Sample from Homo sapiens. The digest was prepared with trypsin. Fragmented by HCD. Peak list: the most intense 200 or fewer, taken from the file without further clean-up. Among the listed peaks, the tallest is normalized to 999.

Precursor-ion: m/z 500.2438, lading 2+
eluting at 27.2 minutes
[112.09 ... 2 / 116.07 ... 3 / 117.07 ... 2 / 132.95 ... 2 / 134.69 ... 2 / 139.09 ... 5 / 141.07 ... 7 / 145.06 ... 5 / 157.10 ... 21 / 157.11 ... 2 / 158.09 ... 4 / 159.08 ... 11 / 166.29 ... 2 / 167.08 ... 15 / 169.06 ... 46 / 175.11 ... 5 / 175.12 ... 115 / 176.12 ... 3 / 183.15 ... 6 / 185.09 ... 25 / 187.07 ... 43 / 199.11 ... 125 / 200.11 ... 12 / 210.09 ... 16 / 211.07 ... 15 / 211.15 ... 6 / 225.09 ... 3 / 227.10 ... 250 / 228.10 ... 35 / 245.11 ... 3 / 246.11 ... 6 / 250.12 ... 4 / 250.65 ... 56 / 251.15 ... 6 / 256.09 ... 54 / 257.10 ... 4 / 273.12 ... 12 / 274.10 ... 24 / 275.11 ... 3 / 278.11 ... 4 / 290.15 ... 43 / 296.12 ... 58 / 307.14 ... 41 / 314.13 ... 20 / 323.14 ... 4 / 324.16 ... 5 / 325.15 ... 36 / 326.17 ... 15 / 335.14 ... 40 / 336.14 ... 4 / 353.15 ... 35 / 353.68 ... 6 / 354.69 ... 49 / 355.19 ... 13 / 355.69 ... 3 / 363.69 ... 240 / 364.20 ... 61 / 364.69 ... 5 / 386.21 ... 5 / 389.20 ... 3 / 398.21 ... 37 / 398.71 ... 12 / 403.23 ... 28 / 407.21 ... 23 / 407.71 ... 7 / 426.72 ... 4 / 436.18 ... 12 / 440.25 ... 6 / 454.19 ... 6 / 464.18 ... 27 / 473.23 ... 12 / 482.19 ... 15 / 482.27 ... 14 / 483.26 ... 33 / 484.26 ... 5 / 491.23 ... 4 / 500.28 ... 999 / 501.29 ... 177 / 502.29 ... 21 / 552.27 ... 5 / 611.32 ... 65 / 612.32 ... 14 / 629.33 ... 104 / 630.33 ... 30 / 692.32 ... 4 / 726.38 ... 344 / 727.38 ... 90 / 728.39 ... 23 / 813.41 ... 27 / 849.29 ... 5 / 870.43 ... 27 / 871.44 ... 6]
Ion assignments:
175.12,y1 +R
290.15,y2 +D
403.23,y3 +L
250.65,y4++ +P
629.33,y5 +E
726.38,y6 +P
363.69,y6++
813.41,y7 +S
407.21,y7++
870.43,y8 +G
187.07,b2 +EG
274.10,b3 +S
157.11,y1-H2O
158.09,y1-NH3
273.12,y2-NH3
386.21,y3-NH3
482.27,y4-H2O
483.26,y4-NH3
611.32,y5-H2O
354.69,y6-H2O++
398.21,y7-H2O++
426.72,y8-H2O++
169.06,b2-H2O
256.09,b3-H2O
353.15,b4-H2O
482.19,b5-H2O
692.32,b7-H2O
159.08,a2
246.11,a3
491.23,prec-H2O++
117.07,internal GS-CO
145.06,internal GS
157.10,internal SP-CO
167.08,internal SP-H2O
183.15,internal PL-CO
185.09,internal SP
199.11,internal PE-CO
211.15,internal PL
227.10,internal PE
296.12,internal SPE-H2O
314.13,internal SPE
324.16,internal PEP
326.17,internal PLD
552.27,internal PEPLD
112.09,imm. R-NH3
176.12,y1 isotope
200.11,internal PE-CO isotope
251.15,y4++ isotope
257.10,b3-H2O isotope
275.11,b3 isotope
355.19,y6-H2O++ isotope
355.69,y6-H2O++ 2nd isotope
364.20,y6++ isotope
364.69,y6++ 2nd isotope
398.71,y7-H2O++ isotope
484.26,y4-NH3 isotope
612.32,y5-H2O isotope
630.33,y5 isotope
727.38,y6 isotope
728.39,y6 2nd isotope
871.44,y8 isotope
Candidate: EGSPEPLDR (very high, 99%)
Formula: C41H66N12O17 | Calculated monoisotopic mass: 998.4669 Da | Bond coverage: 8 of 8 | Measured neutral mass: 998.473 Da | Order not shown by the fragments: none